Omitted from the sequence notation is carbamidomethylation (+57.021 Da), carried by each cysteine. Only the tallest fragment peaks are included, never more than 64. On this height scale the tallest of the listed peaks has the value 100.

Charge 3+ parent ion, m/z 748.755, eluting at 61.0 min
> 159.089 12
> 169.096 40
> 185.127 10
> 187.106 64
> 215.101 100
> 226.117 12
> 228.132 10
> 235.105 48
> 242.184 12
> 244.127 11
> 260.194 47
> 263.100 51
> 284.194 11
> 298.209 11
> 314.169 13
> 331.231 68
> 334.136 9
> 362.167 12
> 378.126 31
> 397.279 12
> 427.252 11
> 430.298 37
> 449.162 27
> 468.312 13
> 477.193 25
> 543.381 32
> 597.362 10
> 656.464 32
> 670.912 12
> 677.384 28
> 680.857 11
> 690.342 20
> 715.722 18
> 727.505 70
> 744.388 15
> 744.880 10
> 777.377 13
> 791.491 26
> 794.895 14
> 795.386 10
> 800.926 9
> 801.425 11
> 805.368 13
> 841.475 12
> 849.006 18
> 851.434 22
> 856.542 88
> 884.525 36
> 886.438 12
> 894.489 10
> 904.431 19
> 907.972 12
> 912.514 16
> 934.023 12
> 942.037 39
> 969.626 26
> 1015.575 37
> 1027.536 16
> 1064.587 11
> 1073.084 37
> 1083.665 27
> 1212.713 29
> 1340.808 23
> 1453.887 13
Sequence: VDFDADKLKENLEALLVALK
Confidence: secure
Calculated monoisotopic mass: 2243.2413 Da
Bonds covered: 18 of 19
Observed mass: 2243.243 Da
Residues whose order the peaks leave open: L19-K20
Fragment ions:
mz,ion
260.194,y2 +LK
331.231,y3 +A
430.298,y4 +V
543.381,y5 +L
656.464,y6 +L
727.505,y7 +A
856.542,y8 +E
969.626,y9 +L
1083.665,y10 +N
1212.713,y11 +E
1340.808,y12 +K
1453.887,y13 +L
791.491,y14^2+ +K
849.006,y15^2+ +D
884.525,y16^2+ +A
942.037,y17^2+ +D
1015.575,y18^2+ +F
677.384,y18^3+
1073.084,y19^2+ +D
715.722,y19^3+
215.101,b2 +VD
362.167,b3 +F
477.193,b4 +D
904.431,b8
794.895,b14^2+
851.434,b15^2+ +L
907.972,b16^2+ +L
242.184,y2-H2O
187.106,a2
185.127,internal AL
228.132,internal NL
235.105,internal DF-CO
244.127,internal DK
263.100,internal DF
284.194,internal LVA
298.209,internal ALL
314.169,internal LEA
334.136,internal FDA
378.126,internal DFD
397.279,internal ALLV
427.252,internal LEAL
449.162,internal DFDA

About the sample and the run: The proteins underwent trypsin digestion. Fragmentation method: HCD.